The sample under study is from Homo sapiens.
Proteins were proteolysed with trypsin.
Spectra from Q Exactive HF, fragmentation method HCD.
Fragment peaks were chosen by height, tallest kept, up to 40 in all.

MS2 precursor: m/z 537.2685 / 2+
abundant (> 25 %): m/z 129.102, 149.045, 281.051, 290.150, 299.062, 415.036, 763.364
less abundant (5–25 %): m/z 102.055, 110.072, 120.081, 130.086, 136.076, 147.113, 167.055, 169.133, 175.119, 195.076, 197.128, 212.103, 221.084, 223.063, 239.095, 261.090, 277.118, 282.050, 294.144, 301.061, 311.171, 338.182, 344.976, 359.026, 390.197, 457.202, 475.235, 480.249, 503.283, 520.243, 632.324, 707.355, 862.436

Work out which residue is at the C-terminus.
K, that is, lysine.

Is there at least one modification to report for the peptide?
No, none.

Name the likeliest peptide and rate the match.
NPVMELNEK (prob. 99%)

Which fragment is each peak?
102.055,E immonium
129.102,y1-H2O
130.086,y1-NH3
147.113,y1
195.076,b2-NH3
212.103,b2
294.144,b3-NH3
311.171,b3
390.197,y3
480.249,y8 2+
503.283,y4
632.324,y5
763.364,y6
862.436,y7

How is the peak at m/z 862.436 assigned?
The signal at m/z 862.436 is annotated y7: the last 7 residues (VMELNEK), charge 1+.

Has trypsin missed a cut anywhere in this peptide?
No.

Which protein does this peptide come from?
Spermatid perinuclear RNA-binding protein (STRBP, Q96SI9), residues 513 to 521 (not unique: other genes encoding it, 1).